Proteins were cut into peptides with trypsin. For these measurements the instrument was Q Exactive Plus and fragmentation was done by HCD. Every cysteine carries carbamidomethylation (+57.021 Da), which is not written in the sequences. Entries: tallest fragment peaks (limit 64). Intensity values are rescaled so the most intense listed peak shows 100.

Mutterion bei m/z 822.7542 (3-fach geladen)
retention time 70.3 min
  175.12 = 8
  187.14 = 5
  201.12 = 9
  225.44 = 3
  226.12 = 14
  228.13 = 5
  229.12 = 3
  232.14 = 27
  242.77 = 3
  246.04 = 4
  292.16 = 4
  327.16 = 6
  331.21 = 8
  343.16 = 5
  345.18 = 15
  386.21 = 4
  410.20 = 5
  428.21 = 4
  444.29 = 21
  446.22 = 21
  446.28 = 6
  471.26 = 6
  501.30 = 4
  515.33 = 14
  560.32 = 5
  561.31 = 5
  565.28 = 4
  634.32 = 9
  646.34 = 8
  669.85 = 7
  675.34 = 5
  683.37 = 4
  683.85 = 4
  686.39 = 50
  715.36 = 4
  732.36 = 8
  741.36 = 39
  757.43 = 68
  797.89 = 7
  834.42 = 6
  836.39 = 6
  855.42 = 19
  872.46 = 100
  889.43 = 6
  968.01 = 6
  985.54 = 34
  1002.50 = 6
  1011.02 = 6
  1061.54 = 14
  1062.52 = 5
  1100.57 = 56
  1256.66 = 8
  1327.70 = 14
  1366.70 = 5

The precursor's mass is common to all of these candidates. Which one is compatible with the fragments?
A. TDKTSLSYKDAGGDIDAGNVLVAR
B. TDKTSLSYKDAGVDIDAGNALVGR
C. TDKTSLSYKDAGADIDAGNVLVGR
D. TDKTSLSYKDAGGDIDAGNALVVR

Option B. Matching b and y ions: 9 for A, 23 for B, 12 for C and 9 for D.

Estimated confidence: 99%
Peaks accounted for: 175.12 y1, 201.12 internal SL, 228.13 internal AGV, 232.14 y2, 327.16 b3-H2O, 331.21 y3, 343.16 internal DAGV, 345.18 b3, 428.21 b4-H2O, 444.29 y4, 446.22 b4, 515.33 y5, 634.32 b12 2+, 646.34 b6, 675.34 b13-NH3 2+, 683.85 b13 2+, 686.39 y7, 715.36 b7-H2O, 732.36 b14-H2O 2+, 741.36 b14 2+, 757.43 y8, 797.89 b15 2+, 855.42 b16 2+, 872.46 y9, 985.54 y10, 1002.50 y20-NH3 2+, 1011.02 y20 2+, 1061.54 y21 2+, 1100.57 y11, 1256.66 y13, 1327.70 y14, 1366.70 b13